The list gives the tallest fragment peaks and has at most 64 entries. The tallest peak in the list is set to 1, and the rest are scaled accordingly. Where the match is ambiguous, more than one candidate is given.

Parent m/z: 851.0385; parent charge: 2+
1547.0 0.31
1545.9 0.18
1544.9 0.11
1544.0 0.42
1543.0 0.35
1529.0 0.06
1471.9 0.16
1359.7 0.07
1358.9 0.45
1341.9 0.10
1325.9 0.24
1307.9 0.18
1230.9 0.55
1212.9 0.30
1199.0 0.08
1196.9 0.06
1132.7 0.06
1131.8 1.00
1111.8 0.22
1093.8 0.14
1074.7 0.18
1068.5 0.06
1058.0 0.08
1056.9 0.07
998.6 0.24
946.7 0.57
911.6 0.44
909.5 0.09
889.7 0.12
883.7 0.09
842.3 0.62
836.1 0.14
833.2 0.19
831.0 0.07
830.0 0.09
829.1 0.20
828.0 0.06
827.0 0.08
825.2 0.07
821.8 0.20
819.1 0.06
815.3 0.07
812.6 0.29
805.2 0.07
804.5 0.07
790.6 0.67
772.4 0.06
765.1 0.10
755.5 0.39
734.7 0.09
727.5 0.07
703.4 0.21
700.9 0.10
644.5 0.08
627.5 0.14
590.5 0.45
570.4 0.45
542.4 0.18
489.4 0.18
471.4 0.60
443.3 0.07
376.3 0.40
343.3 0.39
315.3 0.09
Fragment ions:
m/z 376.3: y1 +K[TMT6plex]
m/z 489.4: y2 +L
m/z 590.5: y3 +T
m/z 790.6: y5 +SL
m/z 889.7: y6 +V
m/z 946.7: y7 +G
m/z 1074.7: y8 +Q
m/z 1131.8: y9 +G
m/z 1230.9: y10 +V
m/z 1358.9: y11 +Q
m/z 343.3: b1 +[TMT6plex]-L
m/z 471.4: b2 +Q
m/z 570.4: b3 +V
m/z 627.5: b4 +G
m/z 755.5: b5 +Q
m/z 812.6: b6 +G
m/z 911.6: b7 +V
m/z 998.6: b8 +S
m/z 1111.8: b9 +L
m/z 1325.9: b11 +TL
m/z 1056.9: y8-H2O
m/z 1341.9: y11-NH3
m/z 1307.9: b11-H2O
m/z 315.3: a1
m/z 443.3: a2
m/z 542.4: a3
m/z 727.5: a5
m/z 1212.9: b10 or y10-H2O
m/z 842.3: parent-H2O²⁺
m/z 1132.7: y9+i
m/z 1359.7: y11+i
Best hit: [TMT6plex]-LQVGQGVSLTLK[TMT6plex], 0.99
PTMs: a TMT 6/10/11-plex tag on the N-terminus and a TMT 6/10/11-plex tag on K12
Molecular formula: C71[13C]8H139N17[15N]2O21
Share of listed intensity explained: 70%
Backbone bonds with an ion: 11 of 11
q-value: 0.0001
Protein match: Protein RRP5 homolog (PDCD11, Q14690)
Residues: 970-981
Species: Homo sapiens

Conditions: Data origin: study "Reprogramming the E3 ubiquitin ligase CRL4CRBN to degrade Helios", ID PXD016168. Biological source: Homo sapiens. Recorded for this sample: run type: fraction series; strain: Jurkat; material: cells; health: T-cell acute lymphoblastic leukemia cell line; time: 4 hours; tmt channels: vehicle (DMSO) x3, ALV1 1 µM, ALV2 1 µM; fraction: 21. Protein digestion was performed with trypsin. Mass spectrometer: Orbitrap Fusion Lumos. Fragmentation method: CID. MS2 resolution: low (0.5 m/z tolerance).